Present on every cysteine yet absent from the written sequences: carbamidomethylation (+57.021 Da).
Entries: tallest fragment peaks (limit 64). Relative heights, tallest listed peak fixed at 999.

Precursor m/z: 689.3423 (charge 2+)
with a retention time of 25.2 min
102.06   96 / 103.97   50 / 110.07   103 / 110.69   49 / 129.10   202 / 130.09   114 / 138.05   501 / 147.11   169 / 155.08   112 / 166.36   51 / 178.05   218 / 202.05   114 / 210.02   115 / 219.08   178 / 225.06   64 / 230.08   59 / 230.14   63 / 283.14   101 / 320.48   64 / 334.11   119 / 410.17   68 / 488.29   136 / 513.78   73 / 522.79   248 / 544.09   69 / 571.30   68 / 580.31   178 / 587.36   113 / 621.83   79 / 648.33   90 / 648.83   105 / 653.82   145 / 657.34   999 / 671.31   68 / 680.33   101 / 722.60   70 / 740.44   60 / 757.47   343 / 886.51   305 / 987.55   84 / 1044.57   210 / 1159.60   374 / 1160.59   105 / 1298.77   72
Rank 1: AM[Oxidation]DGTEGLVRGQK 99%
Elemental formula: C55H96N18O21S
Precursor error: -1.3 ppm
Share of listed intensity explained: 67%
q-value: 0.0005
Protein: ATP synthase F(1) complex subunit beta, mitochondrial (ATP5F1B, P06576)
Taxon: Homo sapiens
Precursor neutral mass: 1376.670 Da
Cleavage: one end was not made by the enzyme
What each peak is: [(102.06, "imm E"), (129.10, "y1-H2O"), (130.09, "y1-NH3"), (147.11, "y1"), (155.08, "b2-CH4SO"), (219.08, "b2"), (334.11, "b3"), (488.29, "y4"), (513.78, "y10-H2O^2"), (522.79, "y10^2"), (571.30, "y11-H2O^2"), (580.31, "y11^2"), (587.36, "y5"), (621.83, "y12-CH4SO^2"), (653.82, "y12^2"), (657.34, "p-CH4SO^2"), (680.33, "p-H2O^2"), (740.44, "y7-NH3"), (757.47, "y7"), (886.51, "y8"), (987.55, "y9"), (1044.57, "y10"), (1159.60, "y11")]

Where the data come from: Source organism: Homo sapiens. Enzyme: trypsin. Fragmentation = HCD.